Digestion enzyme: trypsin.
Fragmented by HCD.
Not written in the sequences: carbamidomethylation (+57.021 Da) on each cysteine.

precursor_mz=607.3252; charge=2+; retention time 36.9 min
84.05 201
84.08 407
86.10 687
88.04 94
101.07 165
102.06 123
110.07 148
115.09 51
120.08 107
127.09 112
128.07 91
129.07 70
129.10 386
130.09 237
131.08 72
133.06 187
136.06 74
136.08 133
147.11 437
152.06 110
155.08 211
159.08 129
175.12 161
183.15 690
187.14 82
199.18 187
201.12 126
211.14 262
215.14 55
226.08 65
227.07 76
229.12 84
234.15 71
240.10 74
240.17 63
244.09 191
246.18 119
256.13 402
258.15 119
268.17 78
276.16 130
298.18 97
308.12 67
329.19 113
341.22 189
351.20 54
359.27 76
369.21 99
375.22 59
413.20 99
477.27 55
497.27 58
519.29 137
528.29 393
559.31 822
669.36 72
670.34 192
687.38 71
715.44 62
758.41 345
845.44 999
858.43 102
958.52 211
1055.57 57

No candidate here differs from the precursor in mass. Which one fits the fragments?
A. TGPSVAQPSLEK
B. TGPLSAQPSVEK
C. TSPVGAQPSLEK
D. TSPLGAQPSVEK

B. Matched fragment ions of the b and y series: 7 for A, 13 for B, 2 for C and 6 for D.

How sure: 99%
Annotated peaks: 147.11 (y1 +K), 276.16 (y2 +E), 375.22 (y3 +V), 559.31 (y5 +PS), 687.38 (y6 +Q), 758.41 (y7 +A), 845.44 (y8 +S), 958.52 (y9 +L), 1055.57 (y10 +P), 528.29 (y10²⁺), 159.08 (b2 +TG), 256.13 (b3 +P), 369.21 (b4 +L), 129.10 (y1-H2O), 130.09 (y1-NH3), 258.15 (y2-H2O), 669.36 (y6-H2O), 670.34 (y6-NH3), 519.29 (y10-H2O²⁺), 351.20 (b4-H2O), 131.08 (a2), 341.22 (a4), 127.09 (int(GP-CO)), 155.08 (int(GP)), 183.15 (int(PL-CO)), 201.12 (int(LS)), 211.14 (int(PL)), 229.12 (int(VE)), 268.17 (int(GPL)), 298.18 (int(PLS)), 413.20 (int(PSVE)), 497.27 (int(PLSAQ)), 84.05 (E-H2O immonium), 84.08 (K-NH3 immonium), 86.10 (L/I immonium), 101.07 (Q immonium), 102.06 (E immonium)